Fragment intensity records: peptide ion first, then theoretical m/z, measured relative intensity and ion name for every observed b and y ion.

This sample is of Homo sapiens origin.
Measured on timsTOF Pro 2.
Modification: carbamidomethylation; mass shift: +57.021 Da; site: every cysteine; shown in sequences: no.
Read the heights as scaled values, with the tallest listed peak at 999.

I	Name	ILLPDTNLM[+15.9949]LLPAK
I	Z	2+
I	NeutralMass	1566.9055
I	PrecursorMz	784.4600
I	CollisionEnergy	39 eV
         m/z    Intensity   assignment
     315.203          999           y3
     227.175          833           b2
     767.430          701           b7
    1228.661          701          y11
    1140.633          571          b10
    1341.745          535          y12
     340.259          416           b3
    1131.608          357          y10
    1421.807          131          b13
END

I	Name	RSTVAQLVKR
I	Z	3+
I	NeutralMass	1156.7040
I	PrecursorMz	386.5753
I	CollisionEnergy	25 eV
         m/z    Intensity   assignment
     345.188          999           b3
     402.282          614           y3
     515.366          548           y4
     643.352          437           b6
     444.257          392           b4
     515.294          355           b5
     322.216          274         y5++
     714.462          252           y6
     303.214          215           y2
     643.425          163           y5
     756.436          163           b7
END

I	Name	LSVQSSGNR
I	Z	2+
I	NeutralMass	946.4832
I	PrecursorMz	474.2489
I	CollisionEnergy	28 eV
         m/z    Intensity   assignment
     834.406          999           y8
     428.250          666           b4
     602.314          574           b6
     289.162          539           y2
     648.306          459           y6
     747.374          310           y7
END

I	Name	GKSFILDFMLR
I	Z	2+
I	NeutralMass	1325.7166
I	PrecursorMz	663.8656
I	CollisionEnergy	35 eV
         m/z    Intensity   assignment
     794.423          999           y6
     908.488          581           b8
     566.312          565           y4
    1141.607          516           y9
     681.339          459           y5
     419.243          410           y3
     420.224          336           b4
     646.392          319           b6
    1039.528          319           b9
    1054.575          311           y8
     761.419          164           b7
     273.156           90           b3
     533.308           90           b5
     907.507           90           y7
END

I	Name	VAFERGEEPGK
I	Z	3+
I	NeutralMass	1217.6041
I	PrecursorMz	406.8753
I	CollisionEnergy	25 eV
         m/z    Intensity   assignment
     524.757          999         y9++
     918.432          333           b8
     301.187          294           y3
     560.275          225        y10++
     789.389          215           b7
     772.395           98           y7
END

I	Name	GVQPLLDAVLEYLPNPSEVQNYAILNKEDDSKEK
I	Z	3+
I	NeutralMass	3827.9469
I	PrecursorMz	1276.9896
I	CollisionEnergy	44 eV
         m/z    Intensity   assignment
     285.156          999           b3
    1266.135          999        y22++
    1411.783          910          b13
    1468.730          777        y25++
     893.509          755           b9
    1298.699          289          b12
    1209.593          244        y21++
    1135.636          222          b11
END

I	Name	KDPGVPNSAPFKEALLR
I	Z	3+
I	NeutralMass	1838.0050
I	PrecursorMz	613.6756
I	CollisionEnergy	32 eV
         m/z    Intensity   assignment
     671.878          999        y12++
     487.295          890         y8++
     729.462          727           y6
     973.583          727           y8
     601.367          695           y5
     401.287          662           y3
     708.367          543           b7
     438.769          532         y7++
    1131.652          489          y10
     798.449          467        y15++
    1044.620          402           y9
     623.351          348        y11++
     795.400          348           b8
     244.129          326           b2
     497.272          315           b5
     472.324          282           y4
    1245.695          282          y11
    1342.748          271          y12
     619.830          163        b12++
     749.922          119        y14++
     365.235          109         y6++
END